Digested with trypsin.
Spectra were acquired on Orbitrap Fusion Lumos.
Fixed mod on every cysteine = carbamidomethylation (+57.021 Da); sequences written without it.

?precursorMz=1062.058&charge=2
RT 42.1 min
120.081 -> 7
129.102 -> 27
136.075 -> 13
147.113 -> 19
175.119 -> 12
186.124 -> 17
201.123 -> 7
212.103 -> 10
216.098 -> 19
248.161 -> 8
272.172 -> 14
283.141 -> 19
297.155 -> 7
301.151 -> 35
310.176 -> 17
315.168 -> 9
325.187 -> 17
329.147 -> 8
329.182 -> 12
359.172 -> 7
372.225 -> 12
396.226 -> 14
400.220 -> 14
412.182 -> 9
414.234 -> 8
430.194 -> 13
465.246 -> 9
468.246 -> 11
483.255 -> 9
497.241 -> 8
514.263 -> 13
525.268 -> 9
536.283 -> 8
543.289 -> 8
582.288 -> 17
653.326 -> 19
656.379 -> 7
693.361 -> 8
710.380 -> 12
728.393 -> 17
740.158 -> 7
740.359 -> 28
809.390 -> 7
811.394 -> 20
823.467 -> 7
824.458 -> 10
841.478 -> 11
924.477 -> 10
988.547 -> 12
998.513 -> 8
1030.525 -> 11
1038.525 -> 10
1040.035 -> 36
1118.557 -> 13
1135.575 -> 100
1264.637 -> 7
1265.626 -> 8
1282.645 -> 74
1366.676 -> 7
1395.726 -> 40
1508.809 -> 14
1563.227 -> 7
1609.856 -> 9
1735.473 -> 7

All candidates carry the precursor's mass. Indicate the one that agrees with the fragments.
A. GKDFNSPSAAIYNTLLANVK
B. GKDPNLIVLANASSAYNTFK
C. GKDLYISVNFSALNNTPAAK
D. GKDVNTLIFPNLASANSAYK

Result: D, GKDVNTLIFPNLASANSAYK.

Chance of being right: 0.99
Annotation: 1135.58 = y(11) | 1282.65 = y(12) | 1395.73 = y(13) | 301.15 = b(3) | 740.36 = y(7) | 129.10 = y(1)-18 | 811.39 = y(8) | 283.14 = b(3)-18 | 147.11 = y(1) | 653.33 = y(6) | 216.10 = NT internal | 310.18 = y(2) | 728.39 = b(7) | 582.29 = y(5) | 325.19 = PNL internal | 186.12 = b(2) | 400.22 = b(4) | 396.23 = PNLA internal | 1508.81 = y(14) | 1118.56 = y(11)-17 | 430.19 = DVNT internal | 514.26 = b(5) | 136.08 = imm(Y) | 988.55 = b(9) | 329.18 = NTL internal | 372.23 = a(4) | 710.38 = b(7)-18 | 468.25 = y(4) | 841.48 = b(8) | 824.46 = b(8)-17 | 212.10 = PN internal | 924.48 = y(9) | 1038.53 = y(10) | 315.17 = VNT internal | 483.26 = PNLAS internal | 1609.86 = y(15) | 329.15 = DVN internal | 1265.63 = y(12)-17 | 497.24 = b(5)-17 | 120.08 = imm(F) | 359.17 = FPN internal | 297.16 = VNT-18 internal | 1264.64 = y(12)-18 | 823.47 = b(8)-18